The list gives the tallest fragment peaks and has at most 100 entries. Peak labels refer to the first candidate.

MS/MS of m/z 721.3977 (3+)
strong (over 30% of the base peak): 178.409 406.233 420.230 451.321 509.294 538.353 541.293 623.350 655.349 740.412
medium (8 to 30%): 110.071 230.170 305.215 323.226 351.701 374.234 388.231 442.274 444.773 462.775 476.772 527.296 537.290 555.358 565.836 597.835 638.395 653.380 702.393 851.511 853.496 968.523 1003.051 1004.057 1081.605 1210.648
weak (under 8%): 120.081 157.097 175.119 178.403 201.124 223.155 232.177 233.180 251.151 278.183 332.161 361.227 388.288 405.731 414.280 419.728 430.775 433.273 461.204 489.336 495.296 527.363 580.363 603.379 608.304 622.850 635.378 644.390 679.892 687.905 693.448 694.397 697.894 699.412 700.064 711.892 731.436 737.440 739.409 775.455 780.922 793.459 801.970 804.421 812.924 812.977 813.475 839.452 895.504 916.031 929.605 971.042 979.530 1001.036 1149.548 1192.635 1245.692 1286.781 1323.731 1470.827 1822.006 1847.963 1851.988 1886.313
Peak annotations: y_4 at 740.41 | b_8^2 at 655.35 | b_4^2 at 420.23 | b_6^2 at 541.29 | y_2 at 538.35 | y_1 at 451.32 | y_6 at 968.52 | y_5 at 853.50 | y_7 at 1081.61 | b_3 at 702.39 | y_3 at 653.38 | imm. H at 110.07 | b_1 at 442.27 | b_3-64 at 638.40 | b_5^2 at 476.77 | y_8 at 1210.65 | b_2 at 555.36 | b_3^2 at 351.70 | whole tag at 305.22 | b_7^2 at 597.84 | b_4-64 at 775.46 | int. HL at 251.15 | a_1 at 414.28 | y_8-18 at 1192.64 | b_9^2 at 711.89 | b_4 at 839.45 | a_2 at 527.36 | y_9 at 1323.73 | p-64^3 at 700.06 | int. HL-28 at 223.16 | b_8-64 at 1245.69 | int. IS at 201.12 | b_2^2 at 278.18 | b_11^2 at 812.92 | y_11^2 at 804.42
Peptide: [TMTpro]-HLM[Oxidation]HLELDISDSK[TMTpro]
Est. probability: 0.99
Modifications: a TMTpro tag on the N-terminus, oxidation on M3 and a TMTpro tag on K13
Formula: C82[13C]14H158N20[15N]4O29S
Monoisotopic mass: 2161.1698 Da
Error: +0.7 ppm
Explained intensity: 49%
Protein's organism: Homo sapiens
Observed mass: 2161.171 Da

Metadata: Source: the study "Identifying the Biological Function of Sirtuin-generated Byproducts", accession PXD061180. Species sampled: Homo sapiens. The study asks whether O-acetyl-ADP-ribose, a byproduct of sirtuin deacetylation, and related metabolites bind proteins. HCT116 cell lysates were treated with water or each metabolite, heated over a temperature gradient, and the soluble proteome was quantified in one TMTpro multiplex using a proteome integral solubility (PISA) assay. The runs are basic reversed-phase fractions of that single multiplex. Conditions of this sample: strain: HCT116; material: cell lysate; extract: soluble fraction after 48-58 °C heat gradient; multiplexed treatments: water control, O-acetyl-ADP-ribose, ADP-ribose, nicotinamide, NAD, AMP (1 mM each). Protein digestion was performed with trypsin. Fragmentation by HCD; spectra measured on Orbitrap Fusion Lumos.